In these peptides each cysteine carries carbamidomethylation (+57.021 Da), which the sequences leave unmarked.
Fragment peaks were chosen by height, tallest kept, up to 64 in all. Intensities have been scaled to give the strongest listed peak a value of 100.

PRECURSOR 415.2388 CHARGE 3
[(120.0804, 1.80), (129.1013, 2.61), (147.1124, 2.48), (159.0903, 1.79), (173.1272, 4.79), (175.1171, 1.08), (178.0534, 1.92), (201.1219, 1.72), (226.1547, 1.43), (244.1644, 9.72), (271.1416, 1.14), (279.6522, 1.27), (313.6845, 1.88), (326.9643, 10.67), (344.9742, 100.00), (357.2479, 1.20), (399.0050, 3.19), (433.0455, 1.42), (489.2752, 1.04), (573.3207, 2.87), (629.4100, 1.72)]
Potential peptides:
* KKWDLSELPK 90%
Elemental formula: C58H94N14O16
Monoisotopic mass: 1242.6972 Da
Matched intensity: 16%
Bond coverage: 6 of 9
Taxon: Homo sapiens
Order taken from the database: W3-D4, S6-E7
Annotated peaks: 147.1124 (y1), 244.1644 (y2), 357.2479 (y3), 573.3207 (y5), 129.1013 (b2²⁺), 279.6522 (b4²⁺), 226.1547 (y2-H2O), 271.1416 (b4-NH3²⁺), 159.0903 (immonium W)

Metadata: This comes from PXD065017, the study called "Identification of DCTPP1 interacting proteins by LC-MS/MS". The sample material stems from Homo sapiens. Sample conditions: strain: HTR-8/SVneo; material: cell lysate; treatment: anti-HA immunoprecipitation; extract: anti-HA immunoprecipitate, in-gel tryptic digest. Digestion of the proteins employed trypsin. Acquisition instrument: Orbitrap Eclipse. Fragments with a clear isotope pattern were recalculated as singly charged ions.